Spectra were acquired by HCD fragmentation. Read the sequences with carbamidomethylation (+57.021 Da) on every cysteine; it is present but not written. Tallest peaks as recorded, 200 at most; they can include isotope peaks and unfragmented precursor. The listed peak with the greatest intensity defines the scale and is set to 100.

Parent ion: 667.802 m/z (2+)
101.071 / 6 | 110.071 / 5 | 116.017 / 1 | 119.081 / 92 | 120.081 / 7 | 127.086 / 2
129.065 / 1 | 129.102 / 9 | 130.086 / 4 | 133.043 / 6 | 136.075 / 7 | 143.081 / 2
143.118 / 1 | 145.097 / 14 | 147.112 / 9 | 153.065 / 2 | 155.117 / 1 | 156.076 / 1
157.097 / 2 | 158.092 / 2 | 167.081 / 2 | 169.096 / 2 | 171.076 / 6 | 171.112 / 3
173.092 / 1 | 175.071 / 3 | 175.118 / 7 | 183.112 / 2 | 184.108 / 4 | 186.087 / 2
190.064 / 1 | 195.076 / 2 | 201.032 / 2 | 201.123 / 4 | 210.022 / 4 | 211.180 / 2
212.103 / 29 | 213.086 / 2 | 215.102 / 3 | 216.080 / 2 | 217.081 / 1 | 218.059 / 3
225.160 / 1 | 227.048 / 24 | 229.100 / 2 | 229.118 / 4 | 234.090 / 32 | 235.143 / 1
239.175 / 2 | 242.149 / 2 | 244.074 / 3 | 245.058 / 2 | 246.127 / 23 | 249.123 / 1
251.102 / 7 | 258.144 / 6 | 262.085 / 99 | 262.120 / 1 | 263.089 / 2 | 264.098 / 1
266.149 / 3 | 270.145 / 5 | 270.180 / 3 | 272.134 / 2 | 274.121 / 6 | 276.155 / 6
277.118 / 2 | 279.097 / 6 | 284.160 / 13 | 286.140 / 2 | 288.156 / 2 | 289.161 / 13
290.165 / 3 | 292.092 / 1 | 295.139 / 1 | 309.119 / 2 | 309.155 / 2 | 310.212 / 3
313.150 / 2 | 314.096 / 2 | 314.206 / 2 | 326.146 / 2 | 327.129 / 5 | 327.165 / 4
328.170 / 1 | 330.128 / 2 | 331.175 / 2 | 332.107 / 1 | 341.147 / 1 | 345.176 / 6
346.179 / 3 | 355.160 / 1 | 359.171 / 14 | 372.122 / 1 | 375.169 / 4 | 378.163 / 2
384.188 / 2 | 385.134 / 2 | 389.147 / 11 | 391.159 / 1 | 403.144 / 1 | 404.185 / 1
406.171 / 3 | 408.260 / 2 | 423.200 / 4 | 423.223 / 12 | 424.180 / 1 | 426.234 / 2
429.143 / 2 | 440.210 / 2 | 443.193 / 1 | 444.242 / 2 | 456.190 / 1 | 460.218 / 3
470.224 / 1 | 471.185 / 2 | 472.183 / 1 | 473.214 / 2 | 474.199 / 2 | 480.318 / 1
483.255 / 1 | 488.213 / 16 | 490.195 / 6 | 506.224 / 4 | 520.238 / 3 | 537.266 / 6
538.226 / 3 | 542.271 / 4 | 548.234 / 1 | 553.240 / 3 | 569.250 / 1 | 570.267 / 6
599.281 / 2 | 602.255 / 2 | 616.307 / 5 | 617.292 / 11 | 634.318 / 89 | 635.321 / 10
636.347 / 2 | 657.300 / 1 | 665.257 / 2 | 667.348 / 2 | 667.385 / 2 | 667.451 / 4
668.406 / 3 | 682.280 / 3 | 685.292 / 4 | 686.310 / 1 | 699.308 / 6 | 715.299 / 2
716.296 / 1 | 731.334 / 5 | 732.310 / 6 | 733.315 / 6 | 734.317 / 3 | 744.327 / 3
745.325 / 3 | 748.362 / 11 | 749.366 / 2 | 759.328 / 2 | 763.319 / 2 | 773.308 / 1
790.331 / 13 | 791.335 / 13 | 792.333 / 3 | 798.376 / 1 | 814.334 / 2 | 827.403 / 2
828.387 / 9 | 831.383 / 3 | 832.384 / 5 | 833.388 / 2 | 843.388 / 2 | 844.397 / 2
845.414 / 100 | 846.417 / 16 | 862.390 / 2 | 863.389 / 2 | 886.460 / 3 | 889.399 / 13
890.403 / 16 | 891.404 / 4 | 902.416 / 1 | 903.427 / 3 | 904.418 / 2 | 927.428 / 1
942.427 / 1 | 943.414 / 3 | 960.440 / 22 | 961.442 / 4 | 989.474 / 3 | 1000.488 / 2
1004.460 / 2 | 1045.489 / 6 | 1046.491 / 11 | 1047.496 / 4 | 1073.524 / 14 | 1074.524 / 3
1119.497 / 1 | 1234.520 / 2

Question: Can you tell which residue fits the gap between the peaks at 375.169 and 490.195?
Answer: gap=115.026; residue=aspartate (D); residue mass=115.027

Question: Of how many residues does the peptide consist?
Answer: Number of residues: 11.

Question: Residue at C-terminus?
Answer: Lysine, symbol K.

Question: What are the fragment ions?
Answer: 147.112 is y1 +K, 276.155 is y2 +E, 423.223 is y3 +F, 537.266 is y4 +N, 634.318 is y5 +P, 748.362 is y6 +N, 845.414 is y7 +P, 960.440 is y8 +D, 1073.524 is y9 +I, 262.085 is b2 +TC, 375.169 is b3 +I, 490.195 is b4 +D, 129.102 is y1-18, 130.086 is y1-17, 258.144 is y2-18, 520.238 is y4-17, 616.307 is y5-18, 731.334 is y6-17, 827.403 is y7-18, 828.387 is y7-17, 942.427 is y8-18, 943.414 is y8-17, 244.074 is b2-18, 234.090 is a2, 184.108 is internal PN-28, 201.123 is internal ID-28, 212.103 is internal PN, 213.086 is internal DP, 229.118 is internal ID, 246.127 is internal CI-28, 249.123 is internal FE-28, 262.120 is internal NF, 274.121 is internal CI, 277.118 is internal FE, 309.155 is internal PNP, 326.146 is internal NPN, 327.129 is internal DPN, 359.171 is internal PNF, 389.147 is internal CID, 391.159 is internal NFE, 423.200 is internal PNPN, 424.180 is internal DPNP, 440.210 is internal IDPN, 473.214 is internal NPNF, 488.213 is internal PNFE, 570.267 is internal PNPNF, 699.308 is internal PNPNFE, 120.081 is immonium F, 133.043 is immonium C(cam), 263.089 is b2 13C, 635.321 is y5 13C, 749.366 is y6 13C, 846.417 is y7 13C, 961.442 is y8 13C, 1074.524 is y9 13C

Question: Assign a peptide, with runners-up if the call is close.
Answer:
1. TCIDPNPNFEK: very strong